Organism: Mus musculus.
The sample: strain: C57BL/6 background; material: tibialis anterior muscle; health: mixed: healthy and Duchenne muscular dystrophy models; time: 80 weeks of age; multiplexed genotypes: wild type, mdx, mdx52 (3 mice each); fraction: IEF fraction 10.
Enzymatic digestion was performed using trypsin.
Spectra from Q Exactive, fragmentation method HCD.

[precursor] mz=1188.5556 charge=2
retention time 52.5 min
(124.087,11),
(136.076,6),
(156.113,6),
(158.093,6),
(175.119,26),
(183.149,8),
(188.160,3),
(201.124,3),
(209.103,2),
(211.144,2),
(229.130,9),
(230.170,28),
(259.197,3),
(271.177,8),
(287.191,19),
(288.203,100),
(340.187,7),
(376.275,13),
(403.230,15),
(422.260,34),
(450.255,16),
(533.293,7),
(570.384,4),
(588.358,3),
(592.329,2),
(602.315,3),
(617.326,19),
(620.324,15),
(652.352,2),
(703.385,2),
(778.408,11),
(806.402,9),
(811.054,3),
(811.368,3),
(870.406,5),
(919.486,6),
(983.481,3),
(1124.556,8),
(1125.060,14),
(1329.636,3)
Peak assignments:
175.119 → y1 +R
288.203 → y2 +L
403.230 → y3 +D
617.326 → y5 +VD
287.191 → b1 +(tmt)-G
450.255 → b2 +Y
870.406 → b5 +M(ox)SW
983.481 → b6 +I
158.093 → y1-NH3
271.177 → y2-NH3
1329.636 → y12-CH4SO
533.293 → b3-CH4SO
620.324 → b4-CH4SO
806.402 → b5-CH4SO
919.486 → b6-CH4SO
259.197 → a1
422.260 → a2
136.076 → imm Y
230.170 → tag ion
Rank 1: (tmt)-GYM(ox)SWITQGEVM(ox)DVDDLR
Reliability: 0.90
Modifications: a TMT 6/10/11-plex tag on the N-terminus, oxidation on M3 and oxidation on M12
Monoisotopic mass: 2375.0976 Da
Error: -0.4 ppm
Bonds covered: 8 of 17
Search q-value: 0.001
Species: Mus musculus
Observed mass: 2375.097 Da